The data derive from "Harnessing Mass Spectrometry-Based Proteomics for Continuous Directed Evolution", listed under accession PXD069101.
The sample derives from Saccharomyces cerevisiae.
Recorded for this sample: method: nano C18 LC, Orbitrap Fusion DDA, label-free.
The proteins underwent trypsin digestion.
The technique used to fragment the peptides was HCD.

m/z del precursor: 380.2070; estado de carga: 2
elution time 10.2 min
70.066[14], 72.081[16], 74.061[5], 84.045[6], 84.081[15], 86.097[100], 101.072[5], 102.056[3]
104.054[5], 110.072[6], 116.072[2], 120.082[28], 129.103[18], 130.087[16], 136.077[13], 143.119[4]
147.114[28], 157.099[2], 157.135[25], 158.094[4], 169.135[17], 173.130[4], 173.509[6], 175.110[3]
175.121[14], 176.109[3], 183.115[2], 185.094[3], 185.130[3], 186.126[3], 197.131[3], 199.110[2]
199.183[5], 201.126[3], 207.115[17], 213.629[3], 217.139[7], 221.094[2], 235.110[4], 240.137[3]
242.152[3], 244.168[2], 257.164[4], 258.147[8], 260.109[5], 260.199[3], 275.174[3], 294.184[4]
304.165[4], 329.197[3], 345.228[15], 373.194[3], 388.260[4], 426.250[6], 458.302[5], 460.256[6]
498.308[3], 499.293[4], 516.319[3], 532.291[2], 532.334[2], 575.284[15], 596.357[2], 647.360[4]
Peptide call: AIDDLGR [45%]
Measured neutral mass: 758.399 Da
Annotation:
86.097: Imm-L/I
157.135: a2
158.094: y1-NH3
175.121: y1
185.130: b2
345.228: y3
460.256: y4
575.284: y5